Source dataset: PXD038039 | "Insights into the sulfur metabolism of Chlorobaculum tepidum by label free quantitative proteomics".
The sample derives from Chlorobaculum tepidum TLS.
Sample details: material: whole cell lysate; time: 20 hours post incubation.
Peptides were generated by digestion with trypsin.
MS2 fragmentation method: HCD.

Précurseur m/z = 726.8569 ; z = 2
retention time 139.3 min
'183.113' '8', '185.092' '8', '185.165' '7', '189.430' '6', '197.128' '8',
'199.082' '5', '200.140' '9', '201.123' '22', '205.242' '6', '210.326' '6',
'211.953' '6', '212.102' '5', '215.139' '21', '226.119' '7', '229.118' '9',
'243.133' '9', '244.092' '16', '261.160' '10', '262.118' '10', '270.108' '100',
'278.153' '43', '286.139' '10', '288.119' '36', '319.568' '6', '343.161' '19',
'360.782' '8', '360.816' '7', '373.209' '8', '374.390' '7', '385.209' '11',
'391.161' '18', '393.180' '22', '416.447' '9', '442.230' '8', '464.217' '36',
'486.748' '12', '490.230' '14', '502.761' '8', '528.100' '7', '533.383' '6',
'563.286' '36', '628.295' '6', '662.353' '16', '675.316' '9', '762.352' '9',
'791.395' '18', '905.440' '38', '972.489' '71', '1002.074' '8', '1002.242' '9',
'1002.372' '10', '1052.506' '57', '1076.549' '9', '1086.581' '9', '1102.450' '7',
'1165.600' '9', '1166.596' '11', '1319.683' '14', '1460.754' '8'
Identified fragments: y2 (278.153), y3 (393.180), y4 (464.217), y5 (563.286), y6 (662.353), y7 (791.395), y8 (905.440), y9 (1052.506), y10 (1165.600), b3 (288.119), b3-H2O (270.108), int(EV-CO) (201.123), int(EI-CO) (215.139), int(EV) (229.118), int(EI) (243.133), int(NE) (244.092), int(IF) (261.160), int(FN) (262.118), int(VAD) (286.139), int(NEV) (343.161), int(VVAD) (385.209), int(FNE) (391.161), int(NEVV) (442.230), int(FNEV) (490.230), y10 M+1 (1166.596)
Interpretation: GTEIFNEVVADMK
Chance of being right: 99%
Chemical formula: C63H101N15O22S | Theoretical neutral mass: 1451.6966 Da | Error: +1.8 ppm | Matched intensity: 65% | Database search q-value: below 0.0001 | Protein match: Alanine--tRNA ligase (alaS, Q8KG04) | Position in protein: 367-379 | Observed mass: 1451.699 Da | Residues the ladder does not order: G1-E3, M12-K13